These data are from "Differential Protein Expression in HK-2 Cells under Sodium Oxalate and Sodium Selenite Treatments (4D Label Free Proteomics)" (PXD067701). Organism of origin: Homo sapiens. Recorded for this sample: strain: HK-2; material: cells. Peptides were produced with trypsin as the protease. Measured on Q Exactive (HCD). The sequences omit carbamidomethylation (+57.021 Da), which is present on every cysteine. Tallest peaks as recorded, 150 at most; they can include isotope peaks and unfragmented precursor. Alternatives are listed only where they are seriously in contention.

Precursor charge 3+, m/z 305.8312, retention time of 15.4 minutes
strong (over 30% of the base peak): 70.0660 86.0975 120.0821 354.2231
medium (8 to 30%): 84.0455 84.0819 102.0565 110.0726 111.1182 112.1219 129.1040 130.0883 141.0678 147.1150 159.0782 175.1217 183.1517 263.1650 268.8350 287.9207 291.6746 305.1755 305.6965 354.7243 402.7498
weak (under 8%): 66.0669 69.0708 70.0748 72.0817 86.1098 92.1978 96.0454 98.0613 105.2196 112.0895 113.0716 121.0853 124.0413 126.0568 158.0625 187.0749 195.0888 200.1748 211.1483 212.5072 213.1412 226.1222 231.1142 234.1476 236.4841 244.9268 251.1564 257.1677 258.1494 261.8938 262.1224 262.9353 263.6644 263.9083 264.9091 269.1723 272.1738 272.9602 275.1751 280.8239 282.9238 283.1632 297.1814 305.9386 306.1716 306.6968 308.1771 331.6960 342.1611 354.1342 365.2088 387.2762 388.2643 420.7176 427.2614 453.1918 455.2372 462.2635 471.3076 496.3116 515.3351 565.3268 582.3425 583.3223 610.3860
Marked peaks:
ion	m/z
y1 +K	147.1150
y2 +Q	275.1751
y3 +I	388.2643
y4^2 +H	263.1650
y5 +G	582.3425
y5^2	291.6746
y6^2 +F	365.2088
b2 +GE	187.0749
y1-18	129.1040
y1-17	130.0883
y2-17	258.1494
y5-17	565.3268
y5-17^2	283.1632
a2	159.0782
GHI internal	308.1771
FGH internal	342.1611
immonium E-18	84.0455
immonium K-17	84.0819
immonium L/I	86.0975
immonium E	102.0565
immonium H	110.0726
immonium F	120.0821
immonium F 13C	121.0853
y4^2 13C	263.6644
ID: GEFGHIQK (0.80)
Observed mass: 914.472 Da